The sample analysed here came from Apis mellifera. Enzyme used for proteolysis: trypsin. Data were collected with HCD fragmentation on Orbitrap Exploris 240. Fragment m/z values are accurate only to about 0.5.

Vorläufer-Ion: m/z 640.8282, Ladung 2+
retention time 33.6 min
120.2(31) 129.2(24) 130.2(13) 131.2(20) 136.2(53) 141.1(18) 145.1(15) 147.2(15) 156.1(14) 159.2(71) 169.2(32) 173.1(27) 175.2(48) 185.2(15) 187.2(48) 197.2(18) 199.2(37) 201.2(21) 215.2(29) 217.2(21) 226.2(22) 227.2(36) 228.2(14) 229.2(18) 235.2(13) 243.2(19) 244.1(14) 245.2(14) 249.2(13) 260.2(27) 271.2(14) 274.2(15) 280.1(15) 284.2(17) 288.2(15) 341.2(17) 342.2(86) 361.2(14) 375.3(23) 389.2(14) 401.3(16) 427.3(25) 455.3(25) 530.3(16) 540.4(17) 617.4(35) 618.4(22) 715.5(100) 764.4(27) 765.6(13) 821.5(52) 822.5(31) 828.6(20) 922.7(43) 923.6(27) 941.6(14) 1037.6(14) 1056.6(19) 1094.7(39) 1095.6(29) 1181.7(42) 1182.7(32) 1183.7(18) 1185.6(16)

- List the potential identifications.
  {"VSGDTGFSELLR": 0.99}

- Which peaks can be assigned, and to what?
  y1 at 175.2, y2 at 288.2, y3 at 401.3, y4 at 530.3, y5 at 617.4, y6 at 764.4, y7 at 821.5, y8 at 922.7, y9 at 1037.6, y10 at 1094.7, y11 at 1181.7, b2 at 187.2, y2-NH3 at 271.2, b2-H2O at 169.2, b3-H2O at 226.2, b4-H2O at 341.2, a2 at 159.2, imm(F) at 120.2, y6 M+1 at 765.6, y7 M+1 at 822.5, y8 M+1 at 923.6, y10 M+1 at 1095.6, y11 M+1 at 1182.7

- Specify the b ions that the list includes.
  b2.

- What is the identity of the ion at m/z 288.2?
  The identity of the m/z 288.2 peak is y2: the last 2 residues (LR), charge 1+.

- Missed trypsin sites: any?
  None were missed.

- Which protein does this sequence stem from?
  Nuclear pore protein (410343, A0A7M7R4M1), residues 17 to 28.